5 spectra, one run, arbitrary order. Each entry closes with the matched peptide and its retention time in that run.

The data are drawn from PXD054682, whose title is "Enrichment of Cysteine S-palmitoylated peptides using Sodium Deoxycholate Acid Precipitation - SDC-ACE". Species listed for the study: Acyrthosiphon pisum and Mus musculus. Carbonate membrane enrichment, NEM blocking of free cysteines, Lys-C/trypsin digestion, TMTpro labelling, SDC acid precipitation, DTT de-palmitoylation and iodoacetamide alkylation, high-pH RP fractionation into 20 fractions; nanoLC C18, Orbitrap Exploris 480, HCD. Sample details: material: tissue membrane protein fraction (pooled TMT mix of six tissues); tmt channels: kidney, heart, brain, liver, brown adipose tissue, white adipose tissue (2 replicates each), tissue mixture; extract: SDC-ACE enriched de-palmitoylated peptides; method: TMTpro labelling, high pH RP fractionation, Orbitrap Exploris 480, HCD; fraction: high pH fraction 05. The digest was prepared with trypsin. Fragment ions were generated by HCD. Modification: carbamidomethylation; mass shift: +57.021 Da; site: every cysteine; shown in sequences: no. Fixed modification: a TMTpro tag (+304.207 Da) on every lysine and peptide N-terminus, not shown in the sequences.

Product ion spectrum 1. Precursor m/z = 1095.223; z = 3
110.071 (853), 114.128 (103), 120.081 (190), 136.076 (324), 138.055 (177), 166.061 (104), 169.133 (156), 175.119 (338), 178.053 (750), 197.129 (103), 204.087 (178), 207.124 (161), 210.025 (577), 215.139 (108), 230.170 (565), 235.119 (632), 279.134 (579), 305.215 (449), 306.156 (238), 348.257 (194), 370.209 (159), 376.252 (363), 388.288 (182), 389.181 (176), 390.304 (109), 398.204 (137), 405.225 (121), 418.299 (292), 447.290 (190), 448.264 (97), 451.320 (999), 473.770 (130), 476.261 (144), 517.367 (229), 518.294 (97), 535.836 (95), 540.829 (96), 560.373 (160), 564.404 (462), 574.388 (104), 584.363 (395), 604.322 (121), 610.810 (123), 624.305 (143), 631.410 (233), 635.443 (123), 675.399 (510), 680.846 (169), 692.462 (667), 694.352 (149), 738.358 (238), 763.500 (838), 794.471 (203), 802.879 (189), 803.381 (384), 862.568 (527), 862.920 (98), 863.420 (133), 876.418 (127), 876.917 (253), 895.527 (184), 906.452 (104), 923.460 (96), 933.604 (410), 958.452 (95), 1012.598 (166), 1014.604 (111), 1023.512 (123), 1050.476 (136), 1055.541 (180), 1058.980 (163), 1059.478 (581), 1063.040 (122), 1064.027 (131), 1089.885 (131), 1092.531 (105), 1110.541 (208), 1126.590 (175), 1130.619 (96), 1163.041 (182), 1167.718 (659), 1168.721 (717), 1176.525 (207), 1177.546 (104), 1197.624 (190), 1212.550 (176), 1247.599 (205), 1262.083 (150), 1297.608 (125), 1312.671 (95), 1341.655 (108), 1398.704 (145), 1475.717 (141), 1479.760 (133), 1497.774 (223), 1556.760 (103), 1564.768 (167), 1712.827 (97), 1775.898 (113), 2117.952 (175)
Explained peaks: 451.320 is y1, 564.404 is y2, 635.443 is y3, 692.462 is y4, 763.500 is y5, 862.568 is y6, 933.604 is y7, 535.836 is y8(2+), 1167.718 is y9, 584.363 is y9(2+), 376.252 is b1, 447.290 is b2, 560.373 is b3, 675.399 is b4, 1023.512 is b7, 1110.541 is b8, 1247.599 is b9, 624.305 is b9(2+), 680.846 is b10(2+), 1475.717 is b11, 738.358 is b11(2+), 802.879 is b12(2+), 876.418 is b13(2+), 1058.980 is b16(2+), 1092.531 is b8-18, 348.257 is a1, 207.124 is int(PH-28), 235.119 is int(PH), 306.156 is int(PHA), 405.225 is int(PHAV), 476.261 is int(PHAVA), 110.071 is H immonium, 120.081 is F immonium, 136.076 is Y immonium, 305.215 is intact tag, 876.917 is b13(2+) M+1, 1168.721 is y9 M+1
Ranked matches:
1. AALDCSTSHLDEFYSDPHAVAGALK, firm, 99%
Eluted at 76.9 min

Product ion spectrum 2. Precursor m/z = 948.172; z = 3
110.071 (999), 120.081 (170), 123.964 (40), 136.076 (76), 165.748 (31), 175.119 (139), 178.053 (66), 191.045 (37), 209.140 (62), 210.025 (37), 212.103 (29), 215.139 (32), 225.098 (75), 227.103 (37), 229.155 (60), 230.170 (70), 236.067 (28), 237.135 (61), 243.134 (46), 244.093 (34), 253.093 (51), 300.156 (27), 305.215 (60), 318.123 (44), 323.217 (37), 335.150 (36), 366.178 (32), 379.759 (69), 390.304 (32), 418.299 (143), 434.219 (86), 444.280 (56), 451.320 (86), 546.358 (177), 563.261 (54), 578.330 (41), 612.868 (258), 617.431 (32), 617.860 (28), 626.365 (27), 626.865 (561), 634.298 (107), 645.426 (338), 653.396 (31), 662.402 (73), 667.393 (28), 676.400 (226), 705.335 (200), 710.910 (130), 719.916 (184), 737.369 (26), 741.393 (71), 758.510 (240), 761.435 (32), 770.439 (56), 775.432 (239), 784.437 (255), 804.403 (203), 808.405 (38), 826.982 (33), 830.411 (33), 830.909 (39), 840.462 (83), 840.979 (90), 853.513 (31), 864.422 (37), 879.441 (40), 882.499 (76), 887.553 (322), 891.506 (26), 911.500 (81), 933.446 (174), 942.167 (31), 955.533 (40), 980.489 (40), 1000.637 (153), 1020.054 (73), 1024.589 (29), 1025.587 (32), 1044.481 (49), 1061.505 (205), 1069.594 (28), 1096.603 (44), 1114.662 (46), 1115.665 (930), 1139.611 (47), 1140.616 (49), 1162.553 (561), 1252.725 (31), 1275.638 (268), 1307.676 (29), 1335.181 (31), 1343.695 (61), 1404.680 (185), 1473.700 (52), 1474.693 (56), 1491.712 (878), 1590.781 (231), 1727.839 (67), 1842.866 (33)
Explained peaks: 175.119 is y1, 335.150 is y2, 434.219 is y3, 563.261 is y4, 634.298 is y5, 705.335 is y6, 804.403 is y7, 933.446 is y8, 1061.505 is y9, 1162.553 is y10, 1275.638 is y11, 1404.680 is y12, 1491.712 is y13, 1590.781 is y14, 1727.839 is y15, 864.422 is y15(2+), 1842.866 is y16, 418.299 is b1, 546.358 is b2, 645.426 is b3, 758.510 is b4, 887.553 is b5, 1000.637 is b6, 1115.665 is b7, 1252.725 is b8, 626.865 is b8(2+), 676.400 is b9(2+), 719.916 is b10(2+), 784.437 is b11(2+), 840.979 is b12(2+), 891.506 is b13(2+), 955.533 is b14(2+), 1020.054 is b15(2+), 1069.594 is b16(2+), 1140.616 is b18(2+), 318.123 is y2-17, 1044.481 is y9-17, 1473.700 is y13-18, 1474.693 is y13-17, 617.860 is b8-18(2+), 667.393 is b9-18(2+), 710.910 is b10-18(2+), 775.432 is b11-18(2+), 882.499 is b13-18(2+), 1096.603 is b17-17(2+), 390.304 is a1, 617.431 is a3, 942.167 is prec-18(3+), 209.140 is int(HV-28), 215.139 is int(IT), 225.098 is int(DH-28), 237.135 is int(HV), 243.134 is int(LE), 253.093 is int(DH), 300.156 is int(EVA), 366.178 is int(LDH), 110.071 is H immonium, 305.215 is intact tag
Ranked matches:
1. LQVLELDHVSEITQEVAAEVCR, firm, 99%
Eluted at 90.7 min

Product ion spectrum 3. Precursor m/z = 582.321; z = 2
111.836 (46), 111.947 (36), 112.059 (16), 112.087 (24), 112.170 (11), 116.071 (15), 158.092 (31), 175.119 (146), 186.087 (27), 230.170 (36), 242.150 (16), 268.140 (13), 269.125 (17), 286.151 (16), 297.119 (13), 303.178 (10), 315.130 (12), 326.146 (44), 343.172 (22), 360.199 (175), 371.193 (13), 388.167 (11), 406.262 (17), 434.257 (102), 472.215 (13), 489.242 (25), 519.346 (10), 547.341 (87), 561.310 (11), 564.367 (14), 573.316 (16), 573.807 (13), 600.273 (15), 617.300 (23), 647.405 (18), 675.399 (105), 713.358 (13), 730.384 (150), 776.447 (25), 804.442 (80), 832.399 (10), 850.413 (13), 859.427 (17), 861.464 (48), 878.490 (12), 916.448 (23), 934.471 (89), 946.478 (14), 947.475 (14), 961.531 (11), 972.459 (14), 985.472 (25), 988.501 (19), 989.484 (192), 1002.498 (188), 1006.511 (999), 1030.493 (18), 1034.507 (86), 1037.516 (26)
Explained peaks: 175.119 is y1, 303.178 is y2, 360.199 is y3, 489.242 is y4, 617.300 is y5, 730.384 is y6, 434.257 is b1, 547.341 is b2, 675.399 is b3, 804.442 is b4, 861.464 is b5, 158.092 is y1-17, 286.151 is y2-17, 343.172 is y3-17, 472.215 is y4-17, 600.273 is y5-17, 713.358 is y6-17, 406.262 is a1, 519.346 is a2, 647.405 is a3, 776.447 is a4, 573.316 is prec-18(2+), 573.807 is prec-17(2+), 297.119 is int(QEG-18), 315.130 is int(QEG), 371.193 is int(LQE), 112.087 is R-17 immonium
Ranked matches:
1. ELQEGQR, firm, 99%
Eluted at 34.2 min

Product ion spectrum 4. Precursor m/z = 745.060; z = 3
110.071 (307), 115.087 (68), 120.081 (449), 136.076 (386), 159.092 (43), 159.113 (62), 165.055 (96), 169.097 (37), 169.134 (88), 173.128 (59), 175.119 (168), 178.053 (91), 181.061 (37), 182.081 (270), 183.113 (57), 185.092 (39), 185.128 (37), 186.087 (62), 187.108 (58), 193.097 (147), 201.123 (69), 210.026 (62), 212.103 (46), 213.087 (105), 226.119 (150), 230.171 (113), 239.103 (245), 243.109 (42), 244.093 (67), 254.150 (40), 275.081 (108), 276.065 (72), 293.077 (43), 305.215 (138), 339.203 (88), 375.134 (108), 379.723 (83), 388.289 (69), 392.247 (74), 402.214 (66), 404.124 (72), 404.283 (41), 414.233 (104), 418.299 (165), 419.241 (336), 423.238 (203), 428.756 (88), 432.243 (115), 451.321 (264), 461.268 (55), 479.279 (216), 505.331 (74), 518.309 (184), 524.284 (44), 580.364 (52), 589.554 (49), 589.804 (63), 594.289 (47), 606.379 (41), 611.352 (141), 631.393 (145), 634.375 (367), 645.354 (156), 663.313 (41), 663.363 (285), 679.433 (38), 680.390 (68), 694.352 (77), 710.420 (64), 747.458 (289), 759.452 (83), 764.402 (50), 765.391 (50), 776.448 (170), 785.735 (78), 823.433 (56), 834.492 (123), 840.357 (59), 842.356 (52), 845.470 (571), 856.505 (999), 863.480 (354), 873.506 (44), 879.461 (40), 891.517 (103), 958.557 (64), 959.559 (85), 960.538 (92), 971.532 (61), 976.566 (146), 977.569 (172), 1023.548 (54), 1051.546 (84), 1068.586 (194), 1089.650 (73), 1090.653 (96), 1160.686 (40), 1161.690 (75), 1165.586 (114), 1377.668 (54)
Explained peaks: 175.119 is y1, 419.241 is y3, 518.309 is y4, 631.393 is y5, 759.452 is y6, 856.505 is y7, 428.756 is y7(2+), 971.532 is y8, 1068.586 is y9, 418.299 is b1, 505.331 is b2, 634.375 is b3, 747.458 is b4, 834.492 is b5, 891.517 is b6, 1051.546 is b7, 1165.586 is b8, 1377.668 is b10, 402.214 is y3-17, 663.313 is y11-17(2+), 873.506 is b6-18, 606.379 is a3, 1023.548 is a7, 339.203 is int(PQI), 120.081 is F immonium, 305.215 is intact tag
Ranked matches:
1. ISELSGCNPDPQIVPFR, firm, 99%
Eluted at 83.2 min

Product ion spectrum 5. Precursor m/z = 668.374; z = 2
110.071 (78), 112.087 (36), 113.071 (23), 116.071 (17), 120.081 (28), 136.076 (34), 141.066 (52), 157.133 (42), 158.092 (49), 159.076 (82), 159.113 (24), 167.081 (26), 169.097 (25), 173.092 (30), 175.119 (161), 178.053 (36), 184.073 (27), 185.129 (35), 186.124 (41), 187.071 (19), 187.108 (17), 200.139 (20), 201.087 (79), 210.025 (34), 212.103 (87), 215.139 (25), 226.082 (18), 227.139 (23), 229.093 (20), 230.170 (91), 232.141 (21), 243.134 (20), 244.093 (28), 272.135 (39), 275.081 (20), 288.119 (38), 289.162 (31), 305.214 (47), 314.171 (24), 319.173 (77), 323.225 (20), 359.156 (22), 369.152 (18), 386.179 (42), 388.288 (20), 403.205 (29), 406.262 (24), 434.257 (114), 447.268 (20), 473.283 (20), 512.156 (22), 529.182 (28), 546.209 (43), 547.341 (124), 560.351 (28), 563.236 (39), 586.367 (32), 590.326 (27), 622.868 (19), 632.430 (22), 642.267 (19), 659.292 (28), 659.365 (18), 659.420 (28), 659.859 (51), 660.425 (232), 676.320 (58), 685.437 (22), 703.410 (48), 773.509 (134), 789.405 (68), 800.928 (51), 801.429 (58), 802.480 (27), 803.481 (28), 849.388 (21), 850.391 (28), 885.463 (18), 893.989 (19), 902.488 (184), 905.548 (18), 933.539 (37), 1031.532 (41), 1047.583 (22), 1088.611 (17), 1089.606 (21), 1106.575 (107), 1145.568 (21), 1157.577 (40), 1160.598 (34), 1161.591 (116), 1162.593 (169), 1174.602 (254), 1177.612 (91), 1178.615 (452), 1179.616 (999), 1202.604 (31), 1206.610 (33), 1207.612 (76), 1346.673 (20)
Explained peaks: 175.119 is y1, 289.162 is y2, 403.205 is y3, 563.236 is y4, 676.320 is y5, 789.405 is y6, 902.488 is y7, 434.257 is b1, 547.341 is b2, 660.425 is b3, 773.509 is b4, 933.539 is b5, 1047.583 is b6, 158.092 is y1-17, 272.135 is y2-17, 386.179 is y3-17, 546.209 is y4-17, 659.292 is y5-17, 885.463 is y7-17, 406.262 is a1, 632.430 is a3, 905.548 is a5, 659.365 is prec-18(2+), 659.859 is prec-17(2+), 112.087 is R-17 immonium, 305.214 is intact tag
Ranked matches:
1. ELLLCNNR, firm, 99%
Eluted at 60.7 min